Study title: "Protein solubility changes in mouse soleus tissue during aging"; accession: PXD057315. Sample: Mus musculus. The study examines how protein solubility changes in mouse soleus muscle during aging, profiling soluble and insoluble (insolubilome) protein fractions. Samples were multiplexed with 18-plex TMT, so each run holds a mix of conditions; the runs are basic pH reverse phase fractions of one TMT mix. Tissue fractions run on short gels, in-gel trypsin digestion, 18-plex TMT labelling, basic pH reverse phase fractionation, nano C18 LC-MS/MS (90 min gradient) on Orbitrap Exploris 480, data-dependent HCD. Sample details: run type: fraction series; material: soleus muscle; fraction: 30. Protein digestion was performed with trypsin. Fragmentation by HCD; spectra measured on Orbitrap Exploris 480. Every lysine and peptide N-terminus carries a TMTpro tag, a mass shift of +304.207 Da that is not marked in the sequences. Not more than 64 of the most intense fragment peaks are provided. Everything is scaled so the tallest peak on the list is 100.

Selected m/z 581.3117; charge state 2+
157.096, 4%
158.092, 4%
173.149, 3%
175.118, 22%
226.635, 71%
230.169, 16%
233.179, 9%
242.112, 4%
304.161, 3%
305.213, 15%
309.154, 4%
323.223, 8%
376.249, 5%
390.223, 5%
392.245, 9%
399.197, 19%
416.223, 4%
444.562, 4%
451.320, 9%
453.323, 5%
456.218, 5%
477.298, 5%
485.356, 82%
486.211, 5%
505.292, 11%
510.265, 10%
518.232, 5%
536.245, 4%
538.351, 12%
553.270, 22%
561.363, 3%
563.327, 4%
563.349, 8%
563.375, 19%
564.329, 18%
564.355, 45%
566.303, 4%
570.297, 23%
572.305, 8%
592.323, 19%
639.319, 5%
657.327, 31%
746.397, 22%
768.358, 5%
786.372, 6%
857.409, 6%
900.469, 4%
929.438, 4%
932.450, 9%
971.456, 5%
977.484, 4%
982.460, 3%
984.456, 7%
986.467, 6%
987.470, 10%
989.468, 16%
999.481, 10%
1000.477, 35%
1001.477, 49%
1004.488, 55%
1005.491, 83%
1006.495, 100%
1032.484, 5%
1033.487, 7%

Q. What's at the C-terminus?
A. R = arginine.

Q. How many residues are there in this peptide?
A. The peptide is 9 residues long.

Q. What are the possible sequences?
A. AESPGPGSR
Confidence: secure, 99%

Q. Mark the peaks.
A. [(158.092, "y1-17"), (175.118, "y1"), (242.112, "internal-SPG"), (305.213, "intact tag"), (309.154, "internal-PGPG"), (376.249, "b1"), (399.197, "y4-17"), (416.223, "y4"), (456.218, "y5-17"), (477.298, "a2"), (505.292, "b2"), (553.270, "y6-17"), (564.329, "a3"), (570.297, "y6"), (572.305, "parent-18^2"), (592.323, "b3"), (639.319, "y7-18"), (657.327, "y7"), (746.397, "b5"), (768.358, "y8-18"), (786.372, "y8"), (900.469, "b7")]